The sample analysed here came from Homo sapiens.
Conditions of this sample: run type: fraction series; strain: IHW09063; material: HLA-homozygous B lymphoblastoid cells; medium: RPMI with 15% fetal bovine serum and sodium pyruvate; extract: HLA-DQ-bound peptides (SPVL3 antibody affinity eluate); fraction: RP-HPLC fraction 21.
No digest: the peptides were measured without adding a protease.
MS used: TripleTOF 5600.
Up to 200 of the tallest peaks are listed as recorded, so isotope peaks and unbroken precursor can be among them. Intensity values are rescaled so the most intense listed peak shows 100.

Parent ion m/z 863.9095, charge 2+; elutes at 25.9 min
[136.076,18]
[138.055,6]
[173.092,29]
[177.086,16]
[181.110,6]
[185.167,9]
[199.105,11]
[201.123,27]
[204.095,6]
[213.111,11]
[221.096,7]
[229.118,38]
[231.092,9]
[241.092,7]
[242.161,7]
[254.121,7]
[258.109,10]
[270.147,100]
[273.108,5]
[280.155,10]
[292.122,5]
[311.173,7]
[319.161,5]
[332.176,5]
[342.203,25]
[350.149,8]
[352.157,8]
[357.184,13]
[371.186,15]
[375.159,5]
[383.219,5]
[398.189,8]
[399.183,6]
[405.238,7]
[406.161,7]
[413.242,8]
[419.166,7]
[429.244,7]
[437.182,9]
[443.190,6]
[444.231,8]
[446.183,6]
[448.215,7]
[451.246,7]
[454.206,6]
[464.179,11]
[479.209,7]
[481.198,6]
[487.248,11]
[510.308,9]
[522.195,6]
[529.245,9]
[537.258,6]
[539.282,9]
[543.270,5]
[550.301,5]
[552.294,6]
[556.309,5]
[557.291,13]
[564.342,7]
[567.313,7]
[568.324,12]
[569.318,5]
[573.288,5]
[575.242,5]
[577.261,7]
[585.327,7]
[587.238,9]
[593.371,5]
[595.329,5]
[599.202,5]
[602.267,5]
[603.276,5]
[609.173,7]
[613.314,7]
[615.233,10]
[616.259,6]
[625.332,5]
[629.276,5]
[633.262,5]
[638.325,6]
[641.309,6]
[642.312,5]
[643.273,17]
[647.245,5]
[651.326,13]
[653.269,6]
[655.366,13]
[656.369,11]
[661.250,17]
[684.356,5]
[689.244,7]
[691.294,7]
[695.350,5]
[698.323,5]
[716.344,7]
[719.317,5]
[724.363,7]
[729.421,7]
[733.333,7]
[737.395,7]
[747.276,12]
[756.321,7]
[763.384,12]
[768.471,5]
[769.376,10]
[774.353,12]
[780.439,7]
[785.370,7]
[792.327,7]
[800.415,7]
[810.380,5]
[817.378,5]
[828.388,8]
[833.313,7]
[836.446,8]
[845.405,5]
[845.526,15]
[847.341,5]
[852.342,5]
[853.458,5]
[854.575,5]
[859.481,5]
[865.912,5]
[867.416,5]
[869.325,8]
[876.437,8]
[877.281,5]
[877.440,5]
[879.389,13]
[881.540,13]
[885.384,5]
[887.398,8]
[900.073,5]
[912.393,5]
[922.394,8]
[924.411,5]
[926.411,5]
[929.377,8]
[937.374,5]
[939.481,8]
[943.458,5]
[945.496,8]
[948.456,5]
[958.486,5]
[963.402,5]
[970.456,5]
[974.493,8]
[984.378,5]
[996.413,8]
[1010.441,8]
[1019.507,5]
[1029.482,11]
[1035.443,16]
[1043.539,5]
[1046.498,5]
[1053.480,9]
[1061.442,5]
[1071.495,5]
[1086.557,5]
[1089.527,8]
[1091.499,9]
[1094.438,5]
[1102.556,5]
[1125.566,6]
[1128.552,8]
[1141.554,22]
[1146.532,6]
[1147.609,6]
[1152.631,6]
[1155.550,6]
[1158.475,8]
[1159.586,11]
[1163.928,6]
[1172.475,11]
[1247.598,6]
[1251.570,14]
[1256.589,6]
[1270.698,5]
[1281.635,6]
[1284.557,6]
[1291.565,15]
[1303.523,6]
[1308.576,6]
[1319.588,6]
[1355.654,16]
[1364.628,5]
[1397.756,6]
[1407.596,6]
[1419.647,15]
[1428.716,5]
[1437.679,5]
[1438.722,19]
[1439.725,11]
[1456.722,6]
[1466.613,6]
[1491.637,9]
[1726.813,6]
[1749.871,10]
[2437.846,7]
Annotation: 177.086 = y2, 638.325 = y6, 984.378 = y9, 1172.475 = y11, 229.118 = b2, 342.203 = b3, 974.493 = b9, 1089.527 = b10, 1146.532 = b11, 1437.679 = b13, 828.388 = b8-H2O, 1071.495 = b10-H2O, 1291.565 = b12-H2O, 1419.647 = b13-H2O, 201.123 = a2, 1726.813 = p, 136.076 = imm(Y)
Matches:
1) VELVNTSCQDGYQLTG (90%)
Chemical formula: C72H115N19O28S
Precursor error: +9.5 ppm
Bond coverage: 9 of 15
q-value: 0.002
Protein: Complement receptor type 2 (CR2, P20023)
Protein's organism: Homo sapiens
Neutral mass: 1725.804 Da
Order not shown by the fragments: V1-E2, V4-N5, T6-S7, C8-Q9, Y12-Q13, T15-G16